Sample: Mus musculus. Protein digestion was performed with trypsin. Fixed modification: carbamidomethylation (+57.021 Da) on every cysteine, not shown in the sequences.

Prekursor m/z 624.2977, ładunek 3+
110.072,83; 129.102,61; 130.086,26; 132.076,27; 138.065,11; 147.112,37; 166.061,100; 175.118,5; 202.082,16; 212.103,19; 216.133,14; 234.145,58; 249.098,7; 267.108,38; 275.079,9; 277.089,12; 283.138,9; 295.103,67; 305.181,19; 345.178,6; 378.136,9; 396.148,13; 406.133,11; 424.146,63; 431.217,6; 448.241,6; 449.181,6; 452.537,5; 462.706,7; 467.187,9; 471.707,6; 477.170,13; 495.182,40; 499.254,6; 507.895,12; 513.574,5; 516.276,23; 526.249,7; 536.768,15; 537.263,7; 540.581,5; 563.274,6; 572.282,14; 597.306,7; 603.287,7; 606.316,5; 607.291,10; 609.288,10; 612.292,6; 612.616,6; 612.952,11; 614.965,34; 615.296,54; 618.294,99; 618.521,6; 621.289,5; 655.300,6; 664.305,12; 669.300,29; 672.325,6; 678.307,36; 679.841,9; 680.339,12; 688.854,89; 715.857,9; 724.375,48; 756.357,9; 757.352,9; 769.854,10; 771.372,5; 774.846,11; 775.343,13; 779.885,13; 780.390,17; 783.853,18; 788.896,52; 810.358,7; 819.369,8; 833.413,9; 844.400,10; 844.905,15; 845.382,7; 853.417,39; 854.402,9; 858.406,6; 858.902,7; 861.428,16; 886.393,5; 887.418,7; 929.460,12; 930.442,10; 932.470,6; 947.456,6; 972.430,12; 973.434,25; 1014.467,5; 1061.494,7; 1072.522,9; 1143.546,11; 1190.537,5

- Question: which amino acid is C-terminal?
  Lysine, K.

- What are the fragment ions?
  y1 147.112; y2 234.145; y3 305.181; y5 516.276; y9 929.460; y13++ 688.854; y14++ 724.375; y15++ 788.896; y16++ 853.417; b1 166.061; b2 295.103; b3 424.146; b4 495.182; b8++ 471.707; b11++ 621.289; b12++ 678.307; b14++ 783.853; b15++ 819.369; y1-H2O 129.102; y1-NH3 130.086; y2-H2O 216.133; y5-NH3 499.254; y13-NH3++ 680.339; y14-NH3++ 715.857; y15-H2O++ 779.885; y16-NH3++ 844.905; b2-H2O 277.089; b3-H2O 406.133; b4-H2O 477.170; b8-H2O++ 462.706; b12-H2O++ 669.300; b14-H2O++ 774.846; b14-NH3++ 775.343; a1 138.065; a2 267.108; a3 396.148; a4 467.187; p-H2O+++ 618.294; internal NP 212.103; internal PNA 283.138; internal PGHR 448.241; imm H 110.072; y15-H2O++ 13C 780.390

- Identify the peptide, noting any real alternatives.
  [+27.9949]-HEEAPGHRPTTNPNASK 0.85